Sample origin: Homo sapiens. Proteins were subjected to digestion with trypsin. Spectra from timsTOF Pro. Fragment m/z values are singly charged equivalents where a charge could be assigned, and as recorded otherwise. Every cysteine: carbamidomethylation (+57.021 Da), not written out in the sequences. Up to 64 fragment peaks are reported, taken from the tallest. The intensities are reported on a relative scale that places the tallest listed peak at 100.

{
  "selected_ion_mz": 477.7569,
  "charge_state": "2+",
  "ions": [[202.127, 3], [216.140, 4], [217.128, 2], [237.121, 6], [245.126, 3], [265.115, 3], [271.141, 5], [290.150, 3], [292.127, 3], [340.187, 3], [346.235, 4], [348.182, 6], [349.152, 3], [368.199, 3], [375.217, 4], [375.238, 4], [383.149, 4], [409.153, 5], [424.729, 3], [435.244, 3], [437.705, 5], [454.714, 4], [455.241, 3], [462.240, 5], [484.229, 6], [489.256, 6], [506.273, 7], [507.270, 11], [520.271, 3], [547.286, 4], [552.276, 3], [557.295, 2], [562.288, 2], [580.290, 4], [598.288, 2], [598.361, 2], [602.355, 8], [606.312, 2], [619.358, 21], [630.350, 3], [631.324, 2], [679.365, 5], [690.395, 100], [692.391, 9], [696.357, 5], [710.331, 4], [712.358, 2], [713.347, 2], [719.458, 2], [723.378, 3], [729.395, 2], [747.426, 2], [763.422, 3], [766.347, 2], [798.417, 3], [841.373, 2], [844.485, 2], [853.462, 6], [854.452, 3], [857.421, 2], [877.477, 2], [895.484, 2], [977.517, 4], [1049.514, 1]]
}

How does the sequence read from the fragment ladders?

The neutral mass calculated from the precursor m/z 477.7569 and charge 2+ is 953.499 Da.

For the y series, read from the C-terminus and start from water plus a proton (19.018):
y? 375.238: +356.220 = an unassigned stretch
y? 506.273: +131.035 = M
y? 619.358: +113.085 = L/I
y? 690.395: +71.037 = A
y? 853.462: +163.067 = Y
From the last y ion up to MH+: 101.04 = T

b-ion ladder, read starting at the N-terminus, from a single proton (1.007):
b2 265.115: +264.108 = a gap consistent with T + Y
b? 580.290: +315.175 = an unassigned stretch
The gap from the last b ion to the whole peptide (MH+, less water) is 356.21, which corresponds to an unassigned stretch

That gives TYALM[gap 356.220]; these steps do not settle the rest. L = Leu or Ile.

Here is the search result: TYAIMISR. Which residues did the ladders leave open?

- ISR: calculated 356.217, observed 356.220
Peptide mass: 953.500 Da (calculated).

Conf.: confident
Ions assigned: 690.395 is y6, 619.358 is y5, 506.273 is y4, 853.462 is y7, 489.256 is y4-NH3, 237.121 is a2, 375.238 is y3, 580.290 is b5, 245.126 is y2-NH3, 265.115 is b2